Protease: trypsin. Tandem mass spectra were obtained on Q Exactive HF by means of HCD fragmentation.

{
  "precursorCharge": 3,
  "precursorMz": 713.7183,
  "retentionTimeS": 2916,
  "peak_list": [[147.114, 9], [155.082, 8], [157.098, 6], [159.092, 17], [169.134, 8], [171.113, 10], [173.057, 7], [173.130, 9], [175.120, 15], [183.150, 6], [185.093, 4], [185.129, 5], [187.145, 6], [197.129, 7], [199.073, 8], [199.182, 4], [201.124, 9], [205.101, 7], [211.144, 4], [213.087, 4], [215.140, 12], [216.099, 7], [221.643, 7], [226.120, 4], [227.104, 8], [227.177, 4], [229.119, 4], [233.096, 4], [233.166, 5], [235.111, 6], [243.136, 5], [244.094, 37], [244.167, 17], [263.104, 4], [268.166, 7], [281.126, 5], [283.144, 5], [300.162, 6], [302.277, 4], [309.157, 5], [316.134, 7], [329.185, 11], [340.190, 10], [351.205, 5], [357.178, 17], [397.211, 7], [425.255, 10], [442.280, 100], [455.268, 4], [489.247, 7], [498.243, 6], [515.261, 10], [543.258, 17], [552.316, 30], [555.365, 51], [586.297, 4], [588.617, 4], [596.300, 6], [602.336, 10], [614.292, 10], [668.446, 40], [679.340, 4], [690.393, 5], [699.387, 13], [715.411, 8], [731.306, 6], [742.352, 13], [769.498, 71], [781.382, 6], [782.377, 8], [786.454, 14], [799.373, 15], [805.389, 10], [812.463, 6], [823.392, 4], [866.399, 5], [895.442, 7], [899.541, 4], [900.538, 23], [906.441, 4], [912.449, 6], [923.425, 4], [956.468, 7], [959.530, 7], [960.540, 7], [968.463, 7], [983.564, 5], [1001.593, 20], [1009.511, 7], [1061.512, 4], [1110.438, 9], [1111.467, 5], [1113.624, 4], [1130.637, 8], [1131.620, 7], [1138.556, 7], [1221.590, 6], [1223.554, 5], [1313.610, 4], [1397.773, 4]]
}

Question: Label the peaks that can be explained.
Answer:
175.120: y1
442.280: y4
221.643: y4^2
555.365: y5
668.446: y6
769.498: y7
900.538: y8
1001.593: y9
1130.637: y10
1397.773: y13
699.387: y13^2
173.057: b2
244.094: b3
357.178: b4
543.258: b5
614.292: b6
742.352: b7
799.373: b8
1009.511: b10
1138.556: b11
425.255: y4-NH3
983.564: y9-H2O
690.393: y13-H2O^2
1221.590: b12-H2O
216.099: a3
329.185: a4
515.261: a5
586.297: a6
155.082: GP internal
169.134: PV-CO internal
171.113: VA internal
183.150: PL-CO internal
185.129: AL internal
187.145: TL-CO internal
197.129: PV internal
199.182: LL-CO internal
205.101: TM-CO internal
211.144: PL internal
215.140: TL internal
227.177: LL internal
233.096: TM internal
243.136: LE internal
268.166: GPL internal
283.144: QGP internal
340.190: PLE internal
397.211: GPLE internal
159.092: imm(W)

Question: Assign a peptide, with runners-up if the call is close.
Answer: N(deam)GALWAQGPLETMTLLPVAR
Probability correct: 0.98